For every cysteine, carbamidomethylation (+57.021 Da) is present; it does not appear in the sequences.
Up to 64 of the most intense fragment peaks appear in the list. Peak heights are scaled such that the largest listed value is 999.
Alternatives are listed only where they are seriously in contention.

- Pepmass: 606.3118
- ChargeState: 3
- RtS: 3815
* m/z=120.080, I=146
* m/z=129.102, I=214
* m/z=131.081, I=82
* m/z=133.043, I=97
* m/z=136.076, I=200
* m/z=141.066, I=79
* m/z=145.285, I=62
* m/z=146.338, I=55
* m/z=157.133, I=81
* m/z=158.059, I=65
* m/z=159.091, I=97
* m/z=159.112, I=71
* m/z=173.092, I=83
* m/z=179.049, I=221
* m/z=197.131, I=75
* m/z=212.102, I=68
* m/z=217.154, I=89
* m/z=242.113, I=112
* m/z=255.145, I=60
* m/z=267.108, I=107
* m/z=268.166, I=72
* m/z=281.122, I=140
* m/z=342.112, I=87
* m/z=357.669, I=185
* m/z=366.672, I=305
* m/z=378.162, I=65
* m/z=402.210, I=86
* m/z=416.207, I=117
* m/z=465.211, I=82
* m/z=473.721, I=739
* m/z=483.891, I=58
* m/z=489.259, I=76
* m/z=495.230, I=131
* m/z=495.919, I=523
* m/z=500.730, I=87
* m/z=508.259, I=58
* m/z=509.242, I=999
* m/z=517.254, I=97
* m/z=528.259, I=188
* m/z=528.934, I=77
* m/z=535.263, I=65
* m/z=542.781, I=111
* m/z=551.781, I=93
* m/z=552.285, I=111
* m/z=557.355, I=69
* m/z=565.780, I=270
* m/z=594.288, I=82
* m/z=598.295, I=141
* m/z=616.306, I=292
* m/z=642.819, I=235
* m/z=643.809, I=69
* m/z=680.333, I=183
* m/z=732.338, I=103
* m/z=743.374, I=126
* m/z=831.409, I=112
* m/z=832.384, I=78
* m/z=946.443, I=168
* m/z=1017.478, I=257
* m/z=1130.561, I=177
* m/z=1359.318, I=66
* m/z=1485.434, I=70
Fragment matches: no ion series assigned
Sequences that fit: unassigned
Measured neutral mass: 1815.914 Da

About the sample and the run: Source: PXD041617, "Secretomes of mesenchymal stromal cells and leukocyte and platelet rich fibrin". Sample source (organism): Homo sapiens. Sample details: material: L-PRF conditioned medium; extract: conditioned medium, 3 kDa ultrafiltration. The peptides come from proteins digested with trypsin. MS/MS on LTQ Orbitrap Elite, fragmentation by HCD.